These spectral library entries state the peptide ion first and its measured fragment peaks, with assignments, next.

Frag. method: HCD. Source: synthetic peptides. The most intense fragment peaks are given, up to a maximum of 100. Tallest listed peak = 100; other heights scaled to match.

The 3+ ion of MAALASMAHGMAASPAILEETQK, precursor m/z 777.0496
> (1028.546,100) = y9+
> (514.786,88) = y9++
> (971.974,79) = y19++
> (1064.031,75) = y21++
> (790.377,73)
> (136.076,70)
> (274.122,68) = b3+
> (789.877,65)
> (825.894,61)
> (173.129,53)
> (747.387,50) = y6+
> (201.123,47)
> (825.397,46)
> (203.085,42) = b2+
> (175.090,42) = a2+
> (903.942,41) = b19-H2O++
> (936.460,38) = y18++
> (1029.012,35)
> (725.857,33)
> (1099.538,32) = y22++
> (634.306,31) = y5+
> (761.376,31)
> (982.965,30)
> (1301.577,28) = b14+
> (860.473,28) = y7+
> (939.460,27)
> (903.439,27)
> (931.501,26) = y8+
> (982.478,22)
> (918.455,22)
> (770.717,21)
> (1115.591,20) = y10+
> (839.426,20) = b18-H2O++
> (874.939,20)
> (1055.524,18) = y21-NH3++
> (572.258,18) = b12++
> (800.388,17)
> (129.102,17) = y1-H2O+
> (1579.736,17)
> (987.520,17)
> (505.258,16) = y4+
> (558.306,16) = y10++
> (1450.720,16)
> (913.474,15)
> (120.081,15)
> (1214.547,15) = b13+
> (1076.536,14)
> (387.206,14) = b4+
> (292.132,14)
> (364.188,14)
> (816.434,14)
> (1043.036,13)
> (359.211,13) = a4+
> (607.778,13) = b13++
> (1186.635,13) = y11+
> (228.134,13)
> (463.253,12)
> (1283.584,12) = b14-H2O+
> (941.440,12) = b10+
> (600.309,12)
> (147.112,12) = y1+
> (1578.742,12)
> (458.240,12) = b5+
> (725.358,12)
> (1010.508,12)
> (651.299,12) = b14++
> (963.475,11) = y19-NH3++
> (801.402,11)
> (169.097,11) = internal PA
> (792.401,11)
> (315.166,11)
> (1143.525,11) = b12+
> (1072.503,11)
> (930.981,11)
> (938.958,11)
> (703.679,10)
> (874.441,10)
> (504.243,10)
> (770.393,10)
> (642.302,10)
> (974.483,10)
> (671.352,10)
> (1051.524,10)
> (880.457,10)
> (1257.666,10) = y12+
> (741.354,10)
> (893.432,9)
> (199.180,9)
> (768.395,9)
> (798.409,9)
> (244.165,9)
> (386.204,9)
> (772.915,9)
> (767.898,9)
> (1079.540,9)
> (756.385,9)
> (319.165,9)
> (959.502,9)
> (892.941,9) = y17++
> (1012.481,9)
Chance of being right: 99%